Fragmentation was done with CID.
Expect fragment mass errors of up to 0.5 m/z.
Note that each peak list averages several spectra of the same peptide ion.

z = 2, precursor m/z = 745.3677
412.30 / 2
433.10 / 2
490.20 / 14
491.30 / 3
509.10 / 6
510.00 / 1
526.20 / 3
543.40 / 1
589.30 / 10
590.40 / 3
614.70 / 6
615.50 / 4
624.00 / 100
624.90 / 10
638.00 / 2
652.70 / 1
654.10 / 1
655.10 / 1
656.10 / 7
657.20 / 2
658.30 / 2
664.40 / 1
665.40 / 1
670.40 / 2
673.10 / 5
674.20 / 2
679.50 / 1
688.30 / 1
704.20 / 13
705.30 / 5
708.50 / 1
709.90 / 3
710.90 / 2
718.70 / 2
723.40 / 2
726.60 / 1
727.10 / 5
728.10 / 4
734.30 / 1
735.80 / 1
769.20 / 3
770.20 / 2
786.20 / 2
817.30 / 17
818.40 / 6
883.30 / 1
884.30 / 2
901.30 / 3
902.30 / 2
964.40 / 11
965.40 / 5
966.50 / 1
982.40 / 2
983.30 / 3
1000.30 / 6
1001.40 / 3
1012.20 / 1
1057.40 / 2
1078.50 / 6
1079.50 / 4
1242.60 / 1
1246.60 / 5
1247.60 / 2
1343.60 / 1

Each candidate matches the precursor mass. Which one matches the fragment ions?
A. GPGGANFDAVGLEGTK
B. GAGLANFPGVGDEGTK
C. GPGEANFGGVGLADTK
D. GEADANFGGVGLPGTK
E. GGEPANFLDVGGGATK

Option E: GGEPANFLDVGGGATK. The counts of b and y ions that match are 2 for A, 6 for B, 8 for C, 5 for D and 19 for E.

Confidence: very strong
Fragment matches: {"y13(2+)": 624.00, "y9": 817.30, "y6": 490.20, "y8": 704.20, "y10": 964.40, "y7": 589.30, "b7-NH3": 656.10, "b10": 1000.30, "y9 iso1": 818.40, "b6-NH3": 509.10, "y11": 1078.50, "b7": 673.10, "y8 iso1": 705.30, "y10 iso1": 965.40, "y13": 1246.60, "y11 iso1": 1079.50, "b8-NH3": 769.20, "y6 iso1": 491.30, "b10 iso1": 1001.40, "b10-NH3": 983.30, "b6": 526.20, "b9": 901.30, "y7 iso1": 590.40, "b7-NH3 iso1": 657.20, "b5": 412.30, "b8": 786.20, "b8-NH3 iso1": 770.20, "y13 iso1": 1247.60, "b7 iso1": 674.20, "b9 iso1": 902.30, "b6-NH3 iso1": 510.00}